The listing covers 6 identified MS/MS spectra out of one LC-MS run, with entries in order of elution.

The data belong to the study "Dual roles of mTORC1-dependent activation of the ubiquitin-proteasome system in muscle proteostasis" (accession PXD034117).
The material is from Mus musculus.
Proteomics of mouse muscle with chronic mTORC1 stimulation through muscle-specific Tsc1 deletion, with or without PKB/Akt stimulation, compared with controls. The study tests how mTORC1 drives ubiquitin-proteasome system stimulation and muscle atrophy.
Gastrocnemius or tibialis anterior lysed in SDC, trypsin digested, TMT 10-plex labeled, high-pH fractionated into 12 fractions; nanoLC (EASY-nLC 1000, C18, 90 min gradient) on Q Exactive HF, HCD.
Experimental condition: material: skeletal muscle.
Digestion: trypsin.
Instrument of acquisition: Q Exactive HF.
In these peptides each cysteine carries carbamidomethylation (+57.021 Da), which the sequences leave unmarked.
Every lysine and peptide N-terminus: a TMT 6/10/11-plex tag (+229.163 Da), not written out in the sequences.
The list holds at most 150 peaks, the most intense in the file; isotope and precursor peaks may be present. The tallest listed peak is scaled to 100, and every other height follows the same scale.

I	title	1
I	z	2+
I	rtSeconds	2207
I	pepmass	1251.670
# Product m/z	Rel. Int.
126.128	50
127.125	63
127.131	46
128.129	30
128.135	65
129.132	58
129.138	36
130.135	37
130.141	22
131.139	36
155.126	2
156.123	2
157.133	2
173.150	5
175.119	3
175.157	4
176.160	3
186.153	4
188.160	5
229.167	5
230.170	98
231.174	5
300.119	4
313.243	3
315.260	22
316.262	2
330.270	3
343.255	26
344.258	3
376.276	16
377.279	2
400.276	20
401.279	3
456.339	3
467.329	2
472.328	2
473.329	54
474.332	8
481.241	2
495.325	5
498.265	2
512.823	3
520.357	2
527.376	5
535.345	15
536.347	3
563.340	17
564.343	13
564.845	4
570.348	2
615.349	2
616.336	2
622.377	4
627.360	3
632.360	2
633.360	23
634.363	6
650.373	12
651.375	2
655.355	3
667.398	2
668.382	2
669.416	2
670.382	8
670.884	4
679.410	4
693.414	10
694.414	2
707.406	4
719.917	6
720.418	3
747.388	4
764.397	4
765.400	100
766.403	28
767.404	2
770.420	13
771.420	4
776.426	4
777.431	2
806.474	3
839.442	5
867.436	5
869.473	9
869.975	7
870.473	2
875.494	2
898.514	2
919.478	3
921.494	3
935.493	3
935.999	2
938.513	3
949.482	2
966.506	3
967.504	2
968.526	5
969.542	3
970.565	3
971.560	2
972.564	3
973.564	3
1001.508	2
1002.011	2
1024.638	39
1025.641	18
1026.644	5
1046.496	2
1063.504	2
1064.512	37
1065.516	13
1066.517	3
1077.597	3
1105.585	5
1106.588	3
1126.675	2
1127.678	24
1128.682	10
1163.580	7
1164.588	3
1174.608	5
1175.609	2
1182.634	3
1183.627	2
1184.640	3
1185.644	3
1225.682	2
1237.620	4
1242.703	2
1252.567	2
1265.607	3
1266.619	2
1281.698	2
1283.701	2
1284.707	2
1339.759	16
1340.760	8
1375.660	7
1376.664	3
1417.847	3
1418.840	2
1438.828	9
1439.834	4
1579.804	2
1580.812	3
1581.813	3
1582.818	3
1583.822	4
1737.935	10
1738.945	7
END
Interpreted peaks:
- y1 +K, 376.276
- y2 +P, 473.329
- y3 +C, 633.360
- y4 +H, 770.420
- y5 +K, 1127.678
- y6 +D, 1242.703
- y7 +P, 1339.759
- y8 +V, 1438.828
- y8^2, 719.917
- y11 +PSD, 1737.935
- y11^2, 869.473
- b1 +I, 343.255
- b2 +G, 400.276
- b3 +Y, 563.340
- b4 +S, 650.373
- b5 +D, 765.400
- b7 +PS, 949.482
- b8 +D, 1064.512
- b9 +V, 1163.580
- b11 +PD, 1375.660
- b13^2 +KH, 935.493
- y3-H2O, 615.349
- y3-NH3, 616.336
- y6-NH3, 1225.682
- b4-H2O, 632.360
- b5-H2O, 747.388
- b8-H2O, 1046.496
- a1, 315.260
- a3, 535.345
- a4, 622.377
- a7, 921.494
- int. SDP, 300.119
- int. KH-CO, 467.329
- int. KH, 495.325
- int. PDK, 570.348
- int. KHC, 655.355
- int. VPDK, 669.416
- int. PDKH, 707.406
- int. PDKHC, 867.436
- tag ion, 230.170
- tag reporter, 126.128
- tag reporter, 127.125
- tag reporter, 127.131
- tag reporter, 128.129
- tag reporter, 128.135
- tag reporter, 129.132
- tag reporter, 129.138
- tag reporter, 130.135
- tag reporter, 130.141
- tag reporter, 131.139
- tag ion+i, 231.174
- a1+i, 316.262
- b1+i, 344.258
- y1+i, 377.279
- b2+i, 401.279
- y2+i, 474.332
- a3+i, 536.347
- b3+i, 564.343
- y3+i, 634.363
- b4+i, 651.375
- y8^2+i, 720.418
- b5+i, 766.403
- b5+2i, 767.404
- y4+i, 771.420
- y11^2+i, 869.975
- y11^2+2i, 870.473
- b13^2+i, 935.999
- b8+i, 1065.516
- b8+2i, 1066.517
- y5+i, 1128.682
- b9+i, 1164.588
- y7+i, 1340.760
- b11+i, 1376.664
- y8+i, 1439.834
- y11+i, 1738.945
Possible peptides:
  IGYSDPSDVPDKHCPK: 99%

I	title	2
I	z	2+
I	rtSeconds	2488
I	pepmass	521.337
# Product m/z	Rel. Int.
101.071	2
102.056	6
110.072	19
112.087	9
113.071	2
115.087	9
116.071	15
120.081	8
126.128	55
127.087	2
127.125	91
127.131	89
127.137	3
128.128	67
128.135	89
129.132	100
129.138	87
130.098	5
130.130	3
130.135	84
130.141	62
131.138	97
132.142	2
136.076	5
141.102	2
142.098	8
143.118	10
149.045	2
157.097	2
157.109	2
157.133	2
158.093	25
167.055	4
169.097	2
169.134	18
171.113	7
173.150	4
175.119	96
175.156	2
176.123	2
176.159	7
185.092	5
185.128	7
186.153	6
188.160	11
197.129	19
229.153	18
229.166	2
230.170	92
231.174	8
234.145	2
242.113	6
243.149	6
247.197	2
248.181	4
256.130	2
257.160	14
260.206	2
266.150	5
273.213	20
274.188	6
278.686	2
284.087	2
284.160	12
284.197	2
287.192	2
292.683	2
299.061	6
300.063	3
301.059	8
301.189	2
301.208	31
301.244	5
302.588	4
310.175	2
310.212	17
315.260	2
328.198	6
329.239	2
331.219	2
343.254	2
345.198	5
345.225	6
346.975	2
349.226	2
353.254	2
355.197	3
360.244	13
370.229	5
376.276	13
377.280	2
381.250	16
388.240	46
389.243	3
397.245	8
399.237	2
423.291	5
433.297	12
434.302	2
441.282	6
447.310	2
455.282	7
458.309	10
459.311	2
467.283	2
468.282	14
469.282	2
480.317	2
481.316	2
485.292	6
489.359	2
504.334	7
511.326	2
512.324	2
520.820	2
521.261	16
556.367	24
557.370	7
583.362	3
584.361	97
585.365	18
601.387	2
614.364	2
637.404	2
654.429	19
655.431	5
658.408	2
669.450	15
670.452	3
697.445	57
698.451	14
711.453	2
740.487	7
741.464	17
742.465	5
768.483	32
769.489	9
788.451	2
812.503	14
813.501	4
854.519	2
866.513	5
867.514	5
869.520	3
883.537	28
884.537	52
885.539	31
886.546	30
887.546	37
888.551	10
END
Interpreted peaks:
- y1 +R, 175.119
- y2 +V, 274.188
- y3 +A, 345.225
- y4 +L, 458.309
- y6 +PV, 654.429
- y7 +S, 741.464
- b1 +A, 301.208
- b2 +S, 388.240
- b3 +P, 485.292
- b4 +V, 584.361
- b5 +L, 697.445
- b6 +A, 768.483
- y1-H2O, 157.109
- y1-NH3, 158.093
- y2-NH3, 257.160
- y3-NH3, 328.198
- y4-NH3, 441.282
- y6-NH3, 637.404
- b2-H2O, 370.229
- b3-H2O, 467.283
- a1, 273.213
- a2, 360.244
- a4, 556.367
- a5, 669.450
- a6, 740.487
- precursor-H2O^2, 512.324
- int. AV-CO, 143.118
- int. SP-CO, 157.097
- int. LA-CO, 157.133
- int. PV-CO, 169.134
- int. AV, 171.113
- int. SP, 185.092
- int. LA, 185.128
- int. PV, 197.129
- int. SPV-H2O, 266.150
- int. SPV, 284.160
- int. VLA, 284.197
- int. PVL, 310.212
- int. PVLA, 381.250
- int. SPVL, 397.245
- int. PVLAV, 480.317
- R-NH3 immonium, 112.087
- tag ion, 230.170
- tag reporter, 126.128
- tag reporter, 127.125
- tag reporter, 127.131
- tag reporter, 127.137
- tag reporter, 128.128
- tag reporter, 128.135
- tag reporter, 129.132
- tag reporter, 129.138
- tag reporter, 130.130
- tag reporter, 130.135
- tag reporter, 130.141
- tag reporter, 131.138
- tag reporter+i, 132.142
- y1+i, 176.123
- tag ion+i, 231.174
- b2+i, 389.243
- y4+i, 459.311
- int. PVLAV+i, 481.316
- a4+i, 557.370
- b4+i, 585.365
- y6+i, 655.431
- a5+i, 670.452
- b5+i, 698.451
- y7+i, 742.465
- b6+i, 769.489
Possible peptides:
  ASPVLAVR: 99%

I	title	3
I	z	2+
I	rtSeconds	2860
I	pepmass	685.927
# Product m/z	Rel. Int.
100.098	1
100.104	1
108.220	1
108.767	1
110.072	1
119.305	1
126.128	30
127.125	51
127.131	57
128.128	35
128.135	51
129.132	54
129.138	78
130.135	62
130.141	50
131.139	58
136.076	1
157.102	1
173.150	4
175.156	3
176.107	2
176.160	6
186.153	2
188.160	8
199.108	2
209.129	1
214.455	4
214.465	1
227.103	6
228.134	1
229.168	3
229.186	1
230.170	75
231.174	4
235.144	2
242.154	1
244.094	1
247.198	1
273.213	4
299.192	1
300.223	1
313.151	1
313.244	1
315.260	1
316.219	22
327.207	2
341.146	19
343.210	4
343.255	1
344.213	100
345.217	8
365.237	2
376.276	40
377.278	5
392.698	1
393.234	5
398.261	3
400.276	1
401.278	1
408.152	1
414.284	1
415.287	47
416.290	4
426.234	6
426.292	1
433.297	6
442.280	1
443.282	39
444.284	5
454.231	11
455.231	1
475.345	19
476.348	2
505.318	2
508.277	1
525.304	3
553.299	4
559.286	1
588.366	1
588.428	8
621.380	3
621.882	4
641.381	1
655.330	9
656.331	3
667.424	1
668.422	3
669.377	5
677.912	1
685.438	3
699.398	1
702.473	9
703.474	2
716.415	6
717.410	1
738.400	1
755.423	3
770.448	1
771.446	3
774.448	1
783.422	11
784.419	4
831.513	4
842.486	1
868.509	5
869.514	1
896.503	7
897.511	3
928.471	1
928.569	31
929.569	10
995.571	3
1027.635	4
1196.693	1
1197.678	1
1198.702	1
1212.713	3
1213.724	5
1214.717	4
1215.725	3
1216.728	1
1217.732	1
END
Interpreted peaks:
- y1 +K, 376.276
- y2 +V, 475.345
- y3 +L, 588.428
- y4 +N, 702.473
- y5 +E, 831.513
- y6 +P, 928.569
- y7 +V, 1027.635
- b1 +N, 344.213
- b2 +V, 443.282
- b4 +PE, 669.377
- b5 +N, 783.422
- b6 +L, 896.503
- b7 +V, 995.571
- y7-H2O^2, 505.318
- a1, 316.219
- a2, 415.287
- a4, 641.381
- a5, 755.423
- a6, 868.509
- int. PE-CO, 199.108
- int. PE, 227.103
- int. NL, 228.134
- int. EN, 244.094
- int. PEN, 341.146
- int. PENL, 454.231
- int. PENLV, 553.299
- tag ion, 230.170
- tag reporter, 126.128
- tag reporter, 127.125
- tag reporter, 127.131
- tag reporter, 128.128
- tag reporter, 128.135
- tag reporter, 129.132
- tag reporter, 129.138
- tag reporter, 130.135
- tag reporter, 130.141
- tag reporter, 131.139
- tag ion+i, 231.174
- b1+i, 345.217
- y1+i, 377.278
- a2+i, 416.290
- b2+i, 444.284
- int. PENL+i, 455.231
- y2+i, 476.348
- y4+i, 703.474
- b5+i, 784.419
- a6+i, 869.514
- b6+i, 897.511
- y6+i, 929.569
Possible peptides:
  NVPENLVK: 99%

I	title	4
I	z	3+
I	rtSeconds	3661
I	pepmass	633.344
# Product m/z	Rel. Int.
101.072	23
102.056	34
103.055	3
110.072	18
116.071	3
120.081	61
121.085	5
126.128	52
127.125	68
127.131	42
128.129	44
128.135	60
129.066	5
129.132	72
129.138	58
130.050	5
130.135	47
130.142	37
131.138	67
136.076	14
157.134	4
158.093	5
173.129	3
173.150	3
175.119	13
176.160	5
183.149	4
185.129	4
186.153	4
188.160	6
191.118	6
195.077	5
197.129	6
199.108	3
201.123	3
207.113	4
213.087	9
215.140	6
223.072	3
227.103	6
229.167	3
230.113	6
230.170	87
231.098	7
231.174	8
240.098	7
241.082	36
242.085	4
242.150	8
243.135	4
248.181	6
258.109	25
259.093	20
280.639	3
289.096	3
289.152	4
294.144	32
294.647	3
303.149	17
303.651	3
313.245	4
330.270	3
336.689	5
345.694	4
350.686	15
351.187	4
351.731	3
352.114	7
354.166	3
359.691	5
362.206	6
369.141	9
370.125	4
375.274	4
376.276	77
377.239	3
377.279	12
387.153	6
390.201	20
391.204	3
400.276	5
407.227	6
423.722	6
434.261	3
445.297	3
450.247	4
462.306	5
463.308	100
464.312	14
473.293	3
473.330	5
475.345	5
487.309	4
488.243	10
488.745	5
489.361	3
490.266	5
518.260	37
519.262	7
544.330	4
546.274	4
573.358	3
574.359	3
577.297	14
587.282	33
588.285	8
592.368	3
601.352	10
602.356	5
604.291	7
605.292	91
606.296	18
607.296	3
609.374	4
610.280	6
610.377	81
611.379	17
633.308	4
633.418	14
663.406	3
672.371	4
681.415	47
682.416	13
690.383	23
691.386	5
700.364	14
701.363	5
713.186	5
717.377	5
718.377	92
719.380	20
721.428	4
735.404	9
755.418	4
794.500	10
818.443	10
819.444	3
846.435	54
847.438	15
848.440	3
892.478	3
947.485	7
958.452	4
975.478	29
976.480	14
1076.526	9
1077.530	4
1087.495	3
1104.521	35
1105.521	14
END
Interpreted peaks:
- y1 +K, 376.276
- y2 +S, 463.308
- y3 +F, 610.377
- y4 +A, 681.415
- y5 +L, 794.500
- b1 +C, 390.201
- b2 +Q, 518.260
- b3 +S, 605.292
- b4 +L, 718.377
- b5 +Q, 846.435
- b6 +E, 975.478
- b7 +E, 1104.521
- y2-H2O, 445.297
- y3-H2O, 592.368
- y4-H2O, 663.406
- b3-H2O, 587.282
- b4-H2O, 700.364
- b6-NH3, 958.452
- b7-NH3, 1087.495
- a1, 362.206
- a2, 490.266
- a3, 577.297
- a4, 690.383
- a5, 818.443
- a6, 947.485
- a7, 1076.526
- int. LA-CO, 157.134
- int. SL-CO, 173.129
- int. LA, 185.129
- int. SL, 201.123
- int. EL-CO, 215.140
- int. QE-CO, 230.113
- int. EE-CO, 231.098
- int. QE-H2O, 240.098
- int. EE-H2O, 241.082
- int. LQ, 242.150
- int. EL, 243.135
- int. QE, 258.109
- int. EE, 259.093
- int. QEE-H2O, 369.141
- int. QEE, 387.153
- Q immonium, 101.072
- E immonium, 102.056
- F immonium, 120.081
- tag ion, 230.170
- tag reporter, 126.128
- tag reporter, 127.125
- tag reporter, 127.131
- tag reporter, 128.129
- tag reporter, 128.135
- tag reporter, 129.132
- tag reporter, 129.138
- tag reporter, 130.135
- tag reporter, 130.142
- tag reporter, 131.138
- F immonium+i, 121.085
- tag ion+i, 231.174
- int. EE-H2O+i, 242.085
- y1+i, 377.279
- b1+i, 391.204
- y2+i, 464.312
- b2+i, 519.262
- b3-H2O+i, 588.285
- b3+i, 606.296
- b3+2i, 607.296
- y3+i, 611.379
- y4+i, 682.416
- a4+i, 691.386
- b4-H2O+i, 701.363
- b4+i, 719.380
- a5+i, 819.444
- b5+i, 847.438
- b5+2i, 848.440
- b6+i, 976.480
- a7+i, 1077.530
- b7+i, 1105.521
Possible peptides:
  CQSLQEELAFSK: 99%

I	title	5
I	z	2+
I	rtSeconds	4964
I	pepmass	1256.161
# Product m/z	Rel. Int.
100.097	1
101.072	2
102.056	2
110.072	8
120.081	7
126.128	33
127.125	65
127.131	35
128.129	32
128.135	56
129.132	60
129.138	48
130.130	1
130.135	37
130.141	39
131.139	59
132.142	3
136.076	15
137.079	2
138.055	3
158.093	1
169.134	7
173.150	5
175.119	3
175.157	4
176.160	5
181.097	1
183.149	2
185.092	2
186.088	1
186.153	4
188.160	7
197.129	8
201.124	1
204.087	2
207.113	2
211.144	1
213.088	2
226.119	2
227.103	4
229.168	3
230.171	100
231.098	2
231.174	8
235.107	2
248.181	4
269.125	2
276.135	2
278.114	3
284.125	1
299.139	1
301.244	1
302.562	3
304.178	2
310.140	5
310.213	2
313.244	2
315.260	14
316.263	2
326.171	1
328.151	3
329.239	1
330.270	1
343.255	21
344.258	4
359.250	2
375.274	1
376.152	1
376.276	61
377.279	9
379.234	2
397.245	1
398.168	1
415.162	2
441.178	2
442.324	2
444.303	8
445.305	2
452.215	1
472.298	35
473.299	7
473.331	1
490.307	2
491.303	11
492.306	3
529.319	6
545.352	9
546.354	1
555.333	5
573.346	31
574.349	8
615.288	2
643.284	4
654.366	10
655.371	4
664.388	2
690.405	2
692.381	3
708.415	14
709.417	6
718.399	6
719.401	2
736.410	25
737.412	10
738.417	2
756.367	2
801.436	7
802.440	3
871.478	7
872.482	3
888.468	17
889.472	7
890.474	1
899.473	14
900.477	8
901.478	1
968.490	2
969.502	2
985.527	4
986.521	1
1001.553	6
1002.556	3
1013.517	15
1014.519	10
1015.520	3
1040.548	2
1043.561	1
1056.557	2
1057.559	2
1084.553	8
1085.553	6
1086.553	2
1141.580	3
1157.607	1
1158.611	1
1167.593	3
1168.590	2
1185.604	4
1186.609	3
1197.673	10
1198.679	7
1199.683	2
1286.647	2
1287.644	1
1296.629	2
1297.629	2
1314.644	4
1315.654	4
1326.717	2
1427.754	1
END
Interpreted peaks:
- y1 +K, 376.276
- y2 +D, 491.303
- y3 +Y, 654.366
- y4 +F, 801.436
- y5 +S, 888.468
- y6 +I, 1001.553
- y8 +PV, 1197.673
- y9 +E, 1326.717
- y10 +T, 1427.754
- b1 +L, 343.255
- b2 +E, 472.298
- b3 +T, 573.346
- b4 +Y, 736.410
- b5 +Y, 899.473
- b6 +N, 1013.517
- b7 +A, 1084.553
- b8 +T, 1185.604
- b9 +E, 1314.644
- y1-NH3, 359.250
- b3-H2O, 555.333
- b4-H2O, 718.399
- b8-H2O, 1167.593
- b9-H2O, 1296.629
- b9-NH3, 1297.629
- a1, 315.260
- a2, 444.303
- a3, 545.352
- a4, 708.415
- a5, 871.478
- a6, 985.527
- a7, 1056.557
- a8, 1157.607
- a9, 1286.647
- int. NA-CO, 158.093
- int. PV-CO, 169.134
- int. NA, 186.088
- int. PV, 197.129
- int. IS, 201.124
- int. SF-CO, 207.113
- int. ET-H2O, 213.088
- int. EP, 227.103
- int. ET, 231.098
- int. SF, 235.107
- int. YN, 278.114
- int. TEP-H2O, 310.140
- int. PVI, 310.213
- int. EPV, 326.171
- int. TEP, 328.151
- int. PVIS, 397.245
- int. YYN, 441.178
- E immonium, 102.056
- F immonium, 120.081
- Y immonium, 136.076
- tag ion, 230.171
- tag reporter, 126.128
- tag reporter, 127.125
- tag reporter, 127.131
- tag reporter, 128.129
- tag reporter, 128.135
- tag reporter, 129.132
- tag reporter, 129.138
- tag reporter, 130.130
- tag reporter, 130.135
- tag reporter, 130.141
- tag reporter, 131.139
- tag reporter+i, 132.142
- Y immonium+i, 137.079
- tag ion+i, 231.174
- a1+i, 316.263
- b1+i, 344.258
- y1+i, 377.279
- a2+i, 445.305
- b2+i, 473.299
- y2+i, 492.306
- a3+i, 546.354
- b3+i, 574.349
- y3+i, 655.371
- a4+i, 709.417
- b4-H2O+i, 719.401
- b4+i, 737.412
- b4+2i, 738.417
- y4+i, 802.440
- a5+i, 872.482
- y5+i, 889.472
- y5+2i, 890.474
- b5+i, 900.477
- b5+2i, 901.478
- y6+i, 1002.556
- b6+i, 1014.519
- b6+2i, 1015.520
- a7+i, 1057.559
- b7+i, 1085.553
- b7+2i, 1086.553
- a8+i, 1158.611
- b8-H2O+i, 1168.590
- b8+i, 1186.609
- y8+i, 1198.679
- y8+2i, 1199.683
- a9+i, 1287.644
- b9+i, 1315.654
Possible peptides:
  LETYYNATEPVISFYDK: 99%

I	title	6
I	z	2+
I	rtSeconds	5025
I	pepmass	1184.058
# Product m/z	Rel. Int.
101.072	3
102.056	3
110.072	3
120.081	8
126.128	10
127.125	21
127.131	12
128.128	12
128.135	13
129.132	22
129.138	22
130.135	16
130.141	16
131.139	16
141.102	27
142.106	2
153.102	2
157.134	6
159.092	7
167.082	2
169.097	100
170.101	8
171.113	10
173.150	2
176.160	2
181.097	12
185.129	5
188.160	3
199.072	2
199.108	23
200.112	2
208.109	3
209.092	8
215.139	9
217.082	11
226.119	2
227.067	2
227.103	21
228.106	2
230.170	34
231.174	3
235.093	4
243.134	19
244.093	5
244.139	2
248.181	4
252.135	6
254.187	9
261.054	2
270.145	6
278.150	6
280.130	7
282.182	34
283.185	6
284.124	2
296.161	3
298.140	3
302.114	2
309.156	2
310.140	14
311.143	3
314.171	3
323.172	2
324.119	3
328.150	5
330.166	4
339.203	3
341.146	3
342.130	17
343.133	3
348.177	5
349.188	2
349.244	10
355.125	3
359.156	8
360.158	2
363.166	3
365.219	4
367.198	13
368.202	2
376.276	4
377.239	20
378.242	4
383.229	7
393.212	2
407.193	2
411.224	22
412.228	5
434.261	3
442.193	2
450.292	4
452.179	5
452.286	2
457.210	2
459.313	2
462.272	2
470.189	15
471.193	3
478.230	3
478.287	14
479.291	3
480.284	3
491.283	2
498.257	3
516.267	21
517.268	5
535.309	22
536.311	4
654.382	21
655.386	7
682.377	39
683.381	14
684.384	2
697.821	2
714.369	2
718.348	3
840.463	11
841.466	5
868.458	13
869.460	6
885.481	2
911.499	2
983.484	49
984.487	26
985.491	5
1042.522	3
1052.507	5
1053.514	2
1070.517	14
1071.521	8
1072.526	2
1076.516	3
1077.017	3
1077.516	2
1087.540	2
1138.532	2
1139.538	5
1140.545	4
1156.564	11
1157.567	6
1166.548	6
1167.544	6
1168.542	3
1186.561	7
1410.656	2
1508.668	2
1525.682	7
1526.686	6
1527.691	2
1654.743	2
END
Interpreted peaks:
- y2 +ES, 235.093
- y3 +I, 348.177
- y5 +PA, 516.267
- y7 +PT, 714.369
- b1 +F, 377.239
- b2 +T, 478.287
- b3 +G, 535.309
- b4 +F, 682.377
- b5 +W, 868.458
- b6 +D, 983.484
- b7 +S, 1070.517
- b10 +NPE, 1410.656
- b11 +D, 1525.682
- y2-H2O, 217.082
- y3-H2O, 330.166
- y5-H2O, 498.257
- b7-H2O, 1052.507
- b8-H2O, 1166.548
- b11-NH3, 1508.668
- a1, 349.244
- a2, 450.292
- a4, 654.382
- a5, 840.463
- a7, 1042.522
- int. TPA-H2O, 252.135
- int. TPA, 270.145
- int. PTP-H2O, 278.150
- int. PAI, 282.182
- int. PTP, 296.161
- int. AIE, 314.171
- int. PED-H2O, 324.119
- int. NPE, 341.146
- int. PED, 342.130
- int. PTPA, 367.198
- int. TPAI, 383.229
- int. PAIE, 411.224
- int. DQPT, 442.193
- int. PEDQ, 470.189
- int. PTPAI, 480.284
- Q immonium, 101.072
- E immonium, 102.056
- F immonium, 120.081
- W immonium, 159.092
- tag ion, 230.170
- tag reporter, 126.128
- tag reporter, 127.125
- tag reporter, 127.131
- tag reporter, 128.128
- tag reporter, 128.135
- tag reporter, 129.132
- tag reporter, 129.138
- tag reporter, 130.135
- tag reporter, 130.141
- tag reporter, 131.139
- tag ion+i, 231.174
- int. PAI+i, 283.185
- int. PED+i, 343.133
- int. PTPA+i, 368.202
- b1+i, 378.242
- int. PAIE+i, 412.228
- int. PEDQ+i, 471.193
- b2+i, 479.291
- y5+i, 517.268
- b3+i, 536.311
- a4+i, 655.386
- b4+i, 683.381
- b4+2i, 684.384
- a5+i, 841.466
- b5+i, 869.460
- b6+i, 984.487
- b6+2i, 985.491
- b7-H2O+i, 1053.514
- b7+i, 1071.521
- b7+2i, 1072.526
- b8-H2O+i, 1167.544
- b8-H2O+2i, 1168.542
- b11+i, 1526.686
- b11+2i, 1527.691
Possible peptides:
  FTGFWDSNPEDQPTPAIES: 99%